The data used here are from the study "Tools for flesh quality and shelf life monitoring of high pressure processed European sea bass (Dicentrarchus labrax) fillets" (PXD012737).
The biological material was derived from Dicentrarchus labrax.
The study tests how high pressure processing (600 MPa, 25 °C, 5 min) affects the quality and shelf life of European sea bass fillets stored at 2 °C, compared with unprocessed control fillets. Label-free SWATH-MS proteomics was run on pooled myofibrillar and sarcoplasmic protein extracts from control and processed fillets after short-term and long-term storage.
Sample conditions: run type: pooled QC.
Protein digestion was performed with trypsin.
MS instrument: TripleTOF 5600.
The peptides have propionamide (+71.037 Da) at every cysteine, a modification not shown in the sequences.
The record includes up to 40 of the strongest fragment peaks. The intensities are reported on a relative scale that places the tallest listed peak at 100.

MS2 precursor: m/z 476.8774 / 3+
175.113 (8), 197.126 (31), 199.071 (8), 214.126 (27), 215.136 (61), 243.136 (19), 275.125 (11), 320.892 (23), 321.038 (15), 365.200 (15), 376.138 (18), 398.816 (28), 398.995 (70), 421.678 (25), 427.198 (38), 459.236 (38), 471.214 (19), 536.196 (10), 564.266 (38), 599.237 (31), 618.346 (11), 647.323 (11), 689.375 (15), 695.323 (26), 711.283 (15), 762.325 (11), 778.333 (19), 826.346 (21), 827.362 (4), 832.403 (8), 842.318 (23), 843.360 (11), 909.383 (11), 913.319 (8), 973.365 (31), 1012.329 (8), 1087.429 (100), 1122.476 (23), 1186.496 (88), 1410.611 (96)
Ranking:
1. EIVNMM[+15.9949]MHHDR	very weak, 35%
2. EIVNMMM[+15.9949]HHDR	very weak, 30%
3. EIVNM[+15.9949]MMHHDR	very weak, 30%
The doubt is over which residue is modified.
Identified fragments (top candidate):
1087.429 y8
1186.496 y9
215.136 a2
427.198 y3
564.266 y4
973.365 y7
421.678 y6(2+)
243.136 b2
909.383 y7-CH4SO